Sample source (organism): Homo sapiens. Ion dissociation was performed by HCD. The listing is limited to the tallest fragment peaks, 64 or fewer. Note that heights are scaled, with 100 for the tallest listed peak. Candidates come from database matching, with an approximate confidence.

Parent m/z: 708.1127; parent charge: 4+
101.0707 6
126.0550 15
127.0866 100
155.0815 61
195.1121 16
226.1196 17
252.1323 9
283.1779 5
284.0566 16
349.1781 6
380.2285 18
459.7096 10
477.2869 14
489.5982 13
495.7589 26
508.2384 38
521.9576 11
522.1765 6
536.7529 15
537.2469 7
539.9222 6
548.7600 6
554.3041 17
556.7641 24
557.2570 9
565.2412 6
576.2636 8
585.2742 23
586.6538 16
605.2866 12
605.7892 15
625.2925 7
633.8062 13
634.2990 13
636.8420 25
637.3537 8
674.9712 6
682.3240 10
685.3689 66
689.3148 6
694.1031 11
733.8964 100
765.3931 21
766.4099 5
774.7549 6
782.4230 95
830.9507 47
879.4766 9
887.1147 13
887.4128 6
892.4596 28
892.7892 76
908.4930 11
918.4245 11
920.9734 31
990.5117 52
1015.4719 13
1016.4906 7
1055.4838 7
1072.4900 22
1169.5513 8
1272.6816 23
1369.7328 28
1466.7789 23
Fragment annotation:
765.39	y8
990.51	y10
495.76	y10^2
1272.68	y13
636.84	y13^2
1369.73	y14
685.37	y14^2
1466.78	y15
733.90	y15^2
489.60	y15^3
782.42	y16^2
521.96	y16^3
830.95	y17^2
554.30	y17^3
879.48	y18^2
586.65	y18^3
892.46	y27^3
155.08	b2
252.13	b3
887.41	b9
1015.47	b10
508.24	b10^2
1072.49	b11
536.75	b11^2
1169.55	b12
585.27	b12^2
633.81	b13^2
682.32	b14^2
576.26	b12-H2O^2
625.29	b13-NH3^2
127.09	a2
195.11	int(PP)
226.12	int(PQ)
283.18	int(PGK)
380.23	int(PPGK)
101.07	Q immonium
892.79	y27^3+i
Assignment: GPPQQGGHQQGPPPPPPGKPQGPPPQGGR - probable, 90%
Mass error: -0.1 ppm
Explained intensity: 79%
Taxon: Homo sapiens
Measured neutral mass: 2828.422 Da
Stretches of unproven order: G1-P2, Q4-Q9, P17-K19, P20-Q21, G22-R29